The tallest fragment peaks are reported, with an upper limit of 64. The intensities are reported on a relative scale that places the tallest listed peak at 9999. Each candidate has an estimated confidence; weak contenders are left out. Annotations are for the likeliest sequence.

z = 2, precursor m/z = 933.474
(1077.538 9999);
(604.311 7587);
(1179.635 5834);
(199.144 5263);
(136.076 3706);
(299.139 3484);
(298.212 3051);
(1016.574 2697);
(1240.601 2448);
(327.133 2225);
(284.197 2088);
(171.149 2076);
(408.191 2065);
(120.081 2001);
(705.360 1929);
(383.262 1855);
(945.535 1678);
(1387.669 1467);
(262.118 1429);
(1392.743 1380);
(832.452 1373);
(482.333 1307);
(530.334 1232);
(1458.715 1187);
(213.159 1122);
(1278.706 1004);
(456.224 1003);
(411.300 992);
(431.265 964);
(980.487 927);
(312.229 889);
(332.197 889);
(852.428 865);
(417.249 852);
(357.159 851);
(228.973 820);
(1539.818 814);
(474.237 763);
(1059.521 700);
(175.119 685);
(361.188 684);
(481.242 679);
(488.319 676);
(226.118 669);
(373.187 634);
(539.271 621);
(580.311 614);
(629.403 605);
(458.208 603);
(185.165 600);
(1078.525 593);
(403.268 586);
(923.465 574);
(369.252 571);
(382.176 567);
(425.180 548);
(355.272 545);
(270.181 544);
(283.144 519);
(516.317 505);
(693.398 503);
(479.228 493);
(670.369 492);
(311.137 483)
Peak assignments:
m/z 120.08: imm. F
m/z 136.08: imm. Y
m/z 175.12: y1
m/z 299.14: a2
m/z 327.13: b2
m/z 361.19: FNV internal
m/z 425.18: YFN internal
m/z 488.32: y4
m/z 832.45: y7
m/z 945.54: y8
m/z 1016.57: y9
m/z 1179.64: y10
m/z 1278.71: y11
m/z 1392.74: y12
m/z 1539.82: y13
Call: YYFNVYALNTELSLR
Estimated probability: 99%
Alternative assignments: nothing close
PTMs: none | Molecular formula: C88H128N20O25 | Share of listed intensity explained: 30% | Cleavages seen: 9 of 14 | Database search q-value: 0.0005 | Precursor neutral mass: 1864.933 Da

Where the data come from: The sample: organism: Metallosphaera javensis and Candidatus Micrarchaeota ARM-1; material: whole cells; treatment: co-culture with symbiont ARM-1. The peptides come from proteins digested with trypsin. Run on Orbitrap Exploris 480, fragmented with HCD.